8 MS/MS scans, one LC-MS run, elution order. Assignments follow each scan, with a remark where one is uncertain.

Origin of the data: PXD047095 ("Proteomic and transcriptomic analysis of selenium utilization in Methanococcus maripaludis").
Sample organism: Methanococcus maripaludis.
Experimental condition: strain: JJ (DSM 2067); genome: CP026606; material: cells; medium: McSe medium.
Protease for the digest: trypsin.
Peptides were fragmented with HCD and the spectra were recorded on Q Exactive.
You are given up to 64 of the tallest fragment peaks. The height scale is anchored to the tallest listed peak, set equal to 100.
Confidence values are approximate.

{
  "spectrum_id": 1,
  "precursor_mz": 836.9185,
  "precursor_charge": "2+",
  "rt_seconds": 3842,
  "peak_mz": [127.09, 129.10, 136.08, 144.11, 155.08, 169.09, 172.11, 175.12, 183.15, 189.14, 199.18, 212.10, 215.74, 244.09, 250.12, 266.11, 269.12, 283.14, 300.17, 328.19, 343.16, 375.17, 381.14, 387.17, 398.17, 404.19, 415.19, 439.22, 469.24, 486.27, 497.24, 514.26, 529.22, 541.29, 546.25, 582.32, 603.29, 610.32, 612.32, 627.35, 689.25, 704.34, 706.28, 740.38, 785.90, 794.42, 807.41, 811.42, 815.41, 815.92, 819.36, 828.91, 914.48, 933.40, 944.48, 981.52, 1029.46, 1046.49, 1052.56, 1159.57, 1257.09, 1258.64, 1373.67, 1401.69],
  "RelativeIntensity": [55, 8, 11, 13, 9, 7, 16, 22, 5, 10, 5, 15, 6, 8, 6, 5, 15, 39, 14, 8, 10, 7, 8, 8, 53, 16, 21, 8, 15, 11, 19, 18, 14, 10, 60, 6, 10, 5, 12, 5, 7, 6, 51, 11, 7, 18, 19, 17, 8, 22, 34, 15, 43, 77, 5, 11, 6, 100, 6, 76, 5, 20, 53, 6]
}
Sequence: K(+43.01)QDVILNLC(+57.02)PNC(+57.02)R
Posterior probability: 0.70
Runners-up: (+43.01)-KQDVILNLC(+57.02)PNC(+57.02)R [0.15]
Too few site-determining ions to place the modification firmly.
Explained peaks for the leading candidate: a1+ (144.11), y1+ (175.12), internal PN (212.10), internal QD (244.09), b2-NH3+ (283.14), b2+ (300.17), internal DVI (328.19), internal QDV (343.16), b3-NH3+ (398.17), b3+ (415.19), a4+ (486.27), b4-NH3+ (497.24), b4+ (514.26), y4-NH3+ (529.22), y4+ (546.25), b5-NH3+ (610.32), b5+ (627.35), y5-NH3+ (689.25), y5+ (706.28), y6+ (819.36), y7+ (933.40), y8-NH3+ (1029.46), y8+ (1046.49), y9+ (1159.57), y10+ (1258.64), y11+ (1373.67)

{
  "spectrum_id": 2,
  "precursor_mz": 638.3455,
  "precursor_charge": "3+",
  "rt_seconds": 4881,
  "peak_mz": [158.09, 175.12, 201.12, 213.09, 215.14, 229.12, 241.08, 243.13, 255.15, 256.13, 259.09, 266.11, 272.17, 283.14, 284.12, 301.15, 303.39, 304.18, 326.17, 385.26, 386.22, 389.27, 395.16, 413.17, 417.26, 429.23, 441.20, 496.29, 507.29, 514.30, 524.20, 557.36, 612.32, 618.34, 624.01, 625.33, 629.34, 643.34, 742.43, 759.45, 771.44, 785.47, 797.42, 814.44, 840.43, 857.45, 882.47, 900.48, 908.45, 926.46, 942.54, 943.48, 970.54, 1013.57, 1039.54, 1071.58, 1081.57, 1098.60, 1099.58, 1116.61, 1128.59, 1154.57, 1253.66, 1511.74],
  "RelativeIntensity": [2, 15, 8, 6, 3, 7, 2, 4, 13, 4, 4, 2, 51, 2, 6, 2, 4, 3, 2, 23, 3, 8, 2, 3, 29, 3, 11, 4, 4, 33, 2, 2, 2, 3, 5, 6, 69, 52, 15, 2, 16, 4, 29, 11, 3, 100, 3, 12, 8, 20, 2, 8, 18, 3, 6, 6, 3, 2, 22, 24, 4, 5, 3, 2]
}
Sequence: RFLPDIDLEK(+43.01)EEIPR
Posterior probability: 0.90
Error: +4.8 ppm
Explained peaks: y1-NH3+ (158.09), y1+ (175.12), internal DI-CO (201.12), internal PD (213.09), internal LE-CO (215.14), internal DI (229.12), internal EE-H2O (241.08), internal LE (243.13), y2-NH3+ (255.15), internal EE (259.09), y2+ (272.17), internal EK(+43.01)-H2O (283.14), internal EK(+43.01) (301.15), b2+ (304.18), internal LPD (326.17), y3+ (385.26), a3+ (389.27), b3+ (417.26), b7++ (429.23), internal PDID (441.20), y4-H2O+ (496.29), y4+ (514.30), b5-NH3+ (612.32), y5-H2O+ (625.33), b5+ (629.34), y5+ (643.34), b6+ (742.43), y6-NH3+ (797.42), y6+ (814.44), b7-NH3+ (840.43), b7+ (857.45), y7-NH3+ (926.46), a8+ (942.54), y7+ (943.48), b8+ (970.54), y8-NH3+ (1039.54), a9+ (1071.58), b9-H2O+ (1081.57), b9+ (1099.58), y9-NH3+ (1154.57), b10-NH3+ (1253.66), b12-NH3+ (1511.74)

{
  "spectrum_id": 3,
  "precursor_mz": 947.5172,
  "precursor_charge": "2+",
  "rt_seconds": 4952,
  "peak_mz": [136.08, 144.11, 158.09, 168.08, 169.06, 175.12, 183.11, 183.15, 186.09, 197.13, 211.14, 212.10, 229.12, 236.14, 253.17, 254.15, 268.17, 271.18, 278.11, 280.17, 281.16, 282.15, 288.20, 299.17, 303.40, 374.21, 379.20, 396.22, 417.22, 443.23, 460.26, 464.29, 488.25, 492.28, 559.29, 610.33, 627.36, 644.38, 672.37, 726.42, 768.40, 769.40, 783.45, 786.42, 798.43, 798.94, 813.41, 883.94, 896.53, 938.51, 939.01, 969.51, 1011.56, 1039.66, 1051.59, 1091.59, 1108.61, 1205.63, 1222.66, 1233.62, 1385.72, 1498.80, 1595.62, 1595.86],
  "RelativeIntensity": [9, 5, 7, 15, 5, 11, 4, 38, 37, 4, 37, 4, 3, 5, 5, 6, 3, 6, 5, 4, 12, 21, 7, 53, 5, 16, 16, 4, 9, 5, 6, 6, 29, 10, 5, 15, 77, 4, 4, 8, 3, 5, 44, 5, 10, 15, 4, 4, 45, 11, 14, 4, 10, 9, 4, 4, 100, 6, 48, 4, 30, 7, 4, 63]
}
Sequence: none found

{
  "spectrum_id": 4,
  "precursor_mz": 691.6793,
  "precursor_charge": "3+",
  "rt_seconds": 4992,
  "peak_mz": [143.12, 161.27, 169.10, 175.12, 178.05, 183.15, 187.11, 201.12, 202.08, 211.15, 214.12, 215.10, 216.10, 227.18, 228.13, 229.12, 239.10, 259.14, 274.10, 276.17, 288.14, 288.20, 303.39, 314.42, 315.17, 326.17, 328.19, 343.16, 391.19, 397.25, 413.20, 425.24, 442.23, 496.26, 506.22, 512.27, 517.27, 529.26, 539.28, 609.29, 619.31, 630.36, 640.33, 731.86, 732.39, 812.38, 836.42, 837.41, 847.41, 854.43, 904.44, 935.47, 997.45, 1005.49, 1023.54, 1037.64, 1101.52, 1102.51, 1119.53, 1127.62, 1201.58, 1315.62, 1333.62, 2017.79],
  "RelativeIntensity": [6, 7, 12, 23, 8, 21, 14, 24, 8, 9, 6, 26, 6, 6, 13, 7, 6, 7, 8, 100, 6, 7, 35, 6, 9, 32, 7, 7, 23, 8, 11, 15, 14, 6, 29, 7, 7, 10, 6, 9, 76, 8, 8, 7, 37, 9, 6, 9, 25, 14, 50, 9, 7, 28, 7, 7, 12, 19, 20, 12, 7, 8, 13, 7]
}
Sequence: VDINSPIDVNTGDILDDTR with an M+1 precursor
Posterior probability: 0.99
Organism: Methanococcus maripaludis
Explained peaks: y1+ (175.12), internal PI-CO (183.15), a2+ (187.11), internal DI-CO (201.12), internal NS (202.08), internal PI (211.15), internal VN (214.12), b2+ (215.10), internal NT (216.10), internal IL (227.18), internal IN (228.13), internal DI (229.12), y2-NH3+ (259.14), internal TGD (274.10), y2+ (276.17), internal INS (315.17), internal PID (326.17), b3+ (328.19), internal DIN (343.16), y3+ (391.19), internal SPID (413.20), internal PIDV (425.24), b4+ (442.23), y4+ (506.22), b5+ (529.26), internal PIDVN (539.28), b6-NH3+ (609.29), y5+ (619.31), internal PIDVNT (640.33), y6+ (732.39), b8-H2O+ (836.42), b8-NH3+ (837.41), y7+ (847.41), b8+ (854.43), y8+ (904.44), b9-H2O+ (935.47), y9+ (1005.49), y10-H2O+ (1101.52), y10-NH3+ (1102.51), y10+ (1119.53), y11-NH3+ (1201.58), y12-H2O+ (1315.62), y12+ (1333.62)

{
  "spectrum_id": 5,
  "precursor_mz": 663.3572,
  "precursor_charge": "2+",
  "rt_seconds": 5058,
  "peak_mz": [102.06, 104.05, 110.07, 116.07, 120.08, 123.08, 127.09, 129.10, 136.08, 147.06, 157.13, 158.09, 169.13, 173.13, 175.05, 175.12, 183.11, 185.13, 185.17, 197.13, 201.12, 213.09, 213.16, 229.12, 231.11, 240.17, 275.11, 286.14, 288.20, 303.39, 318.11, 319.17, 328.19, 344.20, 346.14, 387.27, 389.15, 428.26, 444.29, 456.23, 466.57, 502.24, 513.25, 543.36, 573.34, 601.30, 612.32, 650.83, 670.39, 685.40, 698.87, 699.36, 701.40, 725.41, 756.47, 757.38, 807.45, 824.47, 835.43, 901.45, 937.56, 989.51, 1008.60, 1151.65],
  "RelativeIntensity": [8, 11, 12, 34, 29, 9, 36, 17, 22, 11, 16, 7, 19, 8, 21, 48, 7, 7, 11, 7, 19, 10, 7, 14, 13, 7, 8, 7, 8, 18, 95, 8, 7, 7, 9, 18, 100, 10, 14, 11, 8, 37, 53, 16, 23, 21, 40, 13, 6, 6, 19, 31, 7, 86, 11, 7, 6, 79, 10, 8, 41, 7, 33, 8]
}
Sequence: (+57.02)-MEALVLVGHGSR
Posterior probability: 0.55
Runners-up: ME(+57.02)ALVLVGHGSR [0.15]
Too few site-determining ions to place the modification firmly.
Explained peaks for the leading candidate: Imm-E (102.06), Imm-M (104.05), Imm-H (110.07), internal AL-CO (157.13), y1-NH3+ (158.09), y1+ (175.12), internal AL (185.13), internal LV-CO (185.17), internal LV (213.16), b2+ (318.11), y3+ (319.17), b3+ (389.15), y4+ (456.23), b4+ (502.24), y5+ (513.25), b5+ (601.30), y6+ (612.32), y7+ (725.41), y8-NH3+ (807.45), y8+ (824.47), y9+ (937.56), y10+ (1008.60)

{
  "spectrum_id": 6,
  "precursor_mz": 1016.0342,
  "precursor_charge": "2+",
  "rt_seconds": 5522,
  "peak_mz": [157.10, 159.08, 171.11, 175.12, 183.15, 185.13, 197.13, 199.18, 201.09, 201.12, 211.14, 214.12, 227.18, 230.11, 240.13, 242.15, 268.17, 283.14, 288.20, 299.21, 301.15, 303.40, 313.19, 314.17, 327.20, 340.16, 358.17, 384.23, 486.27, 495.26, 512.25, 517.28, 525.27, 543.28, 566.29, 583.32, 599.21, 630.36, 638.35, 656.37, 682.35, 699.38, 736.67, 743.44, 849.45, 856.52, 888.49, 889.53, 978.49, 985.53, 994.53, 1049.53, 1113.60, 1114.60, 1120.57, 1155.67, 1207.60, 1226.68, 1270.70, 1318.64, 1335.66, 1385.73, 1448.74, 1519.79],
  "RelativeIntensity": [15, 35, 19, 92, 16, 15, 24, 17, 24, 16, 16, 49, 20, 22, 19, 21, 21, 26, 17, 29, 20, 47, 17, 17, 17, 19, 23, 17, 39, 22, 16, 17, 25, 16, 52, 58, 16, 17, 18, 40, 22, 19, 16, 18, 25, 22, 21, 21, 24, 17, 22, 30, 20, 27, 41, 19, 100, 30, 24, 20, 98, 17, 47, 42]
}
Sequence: EAILAM(+15.99)DN(+0.98)GEIILLENVR with an M+1 precursor
Posterior probability: 0.75
Explained peaks: y1+ (175.12), b2+ (201.09), b3+ (314.17), y4+ (517.28), y5+ (630.36), y6+ (743.44), y7+ (856.52), y10+ (1155.67), y11+ (1270.70), y12+ (1385.73)

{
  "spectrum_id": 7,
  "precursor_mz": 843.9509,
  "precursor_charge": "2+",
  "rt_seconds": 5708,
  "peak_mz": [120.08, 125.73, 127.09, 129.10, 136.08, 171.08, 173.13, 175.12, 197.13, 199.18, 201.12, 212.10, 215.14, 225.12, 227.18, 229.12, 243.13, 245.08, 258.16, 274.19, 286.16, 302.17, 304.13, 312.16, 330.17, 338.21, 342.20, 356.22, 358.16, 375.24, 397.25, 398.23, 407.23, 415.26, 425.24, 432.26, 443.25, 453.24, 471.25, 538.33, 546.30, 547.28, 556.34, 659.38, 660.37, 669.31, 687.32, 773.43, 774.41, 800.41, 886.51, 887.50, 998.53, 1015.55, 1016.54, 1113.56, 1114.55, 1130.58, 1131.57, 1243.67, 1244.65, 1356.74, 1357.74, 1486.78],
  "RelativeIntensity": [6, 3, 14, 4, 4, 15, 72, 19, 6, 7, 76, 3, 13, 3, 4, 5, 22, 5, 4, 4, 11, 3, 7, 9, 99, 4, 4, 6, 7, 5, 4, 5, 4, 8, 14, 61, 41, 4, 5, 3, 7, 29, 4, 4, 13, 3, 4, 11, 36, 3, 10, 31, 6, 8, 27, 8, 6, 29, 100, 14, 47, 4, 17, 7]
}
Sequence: SLELIDELNIN(+0.98)GTVR
Posterior probability: 0.98
Error: +2.2 ppm
Explained peaks: a2+ (173.13), y1+ (175.12), internal LI-CO (199.18), b2+ (201.12), internal LE-CO (215.14), internal LE-H2O (225.12), internal LI (227.18), internal ID (229.12), internal LE (243.13), internal DE (245.08), y2+ (274.19), a3+ (302.17), b3-H2O+ (312.16), b3+ (330.17), internal LEL-H2O (338.21), internal LID (342.20), internal LEL (356.22), internal IDE (358.16), y3+ (375.24), a4+ (415.26), b4-H2O+ (425.24), y4+ (432.26), b4+ (443.25), internal ELID (471.25), b5-H2O+ (538.33), y5+ (547.28), b5+ (556.34), y6+ (660.37), y7+ (774.41), b7+ (800.41), y8+ (887.50), y9-H2O+ (998.53), y9+ (1016.54), y10-H2O+ (1113.56), y10-NH3+ (1114.55), y10+ (1131.57), y11+ (1244.65), y12+ (1357.74), y13+ (1486.78)

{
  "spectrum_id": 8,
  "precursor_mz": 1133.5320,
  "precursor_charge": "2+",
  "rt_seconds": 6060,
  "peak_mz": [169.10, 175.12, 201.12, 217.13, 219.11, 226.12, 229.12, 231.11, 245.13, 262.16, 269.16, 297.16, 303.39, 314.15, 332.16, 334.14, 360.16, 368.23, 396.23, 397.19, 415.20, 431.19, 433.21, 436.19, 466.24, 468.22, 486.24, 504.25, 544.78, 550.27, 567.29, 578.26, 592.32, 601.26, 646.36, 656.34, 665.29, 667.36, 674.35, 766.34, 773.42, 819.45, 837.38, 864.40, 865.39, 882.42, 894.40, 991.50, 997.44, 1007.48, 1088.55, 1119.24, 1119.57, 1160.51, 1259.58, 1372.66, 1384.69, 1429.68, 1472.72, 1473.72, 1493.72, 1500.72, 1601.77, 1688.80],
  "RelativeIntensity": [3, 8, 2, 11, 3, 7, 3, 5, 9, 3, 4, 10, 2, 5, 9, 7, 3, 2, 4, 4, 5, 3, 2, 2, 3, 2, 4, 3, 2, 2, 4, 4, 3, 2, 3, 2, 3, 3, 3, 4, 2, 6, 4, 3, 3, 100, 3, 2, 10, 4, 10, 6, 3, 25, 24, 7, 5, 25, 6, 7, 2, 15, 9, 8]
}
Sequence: FADPFSTAGLVYDPSMTSGFR
Posterior probability: 0.99
Error: +3.6 ppm
Organism: Methanococcus maripaludis
Explained peaks: y1+ (175.12), internal PF-CO (217.13), b2+ (219.11), internal PF (245.13), internal PFS-H2O (314.15), internal PFS (332.16), b3+ (334.14), internal DPF (360.16), b4+ (431.19), internal PFST (433.21), y4+ (466.24), internal PFSTA (504.25), y5-NH3+ (550.27), y5+ (567.29), b5+ (578.26), b6+ (665.29), b7+ (766.34), b8+ (837.38), y8-H2O+ (864.40), y8-NH3+ (865.39), y8+ (882.42), b9+ (894.40), y9+ (997.44), b10+ (1007.48), b11-H2O+ (1088.55), y10+ (1160.51), y11+ (1259.58), y12+ (1372.66), y13+ (1429.68), y14+ (1500.72), y15+ (1601.77), y16+ (1688.80)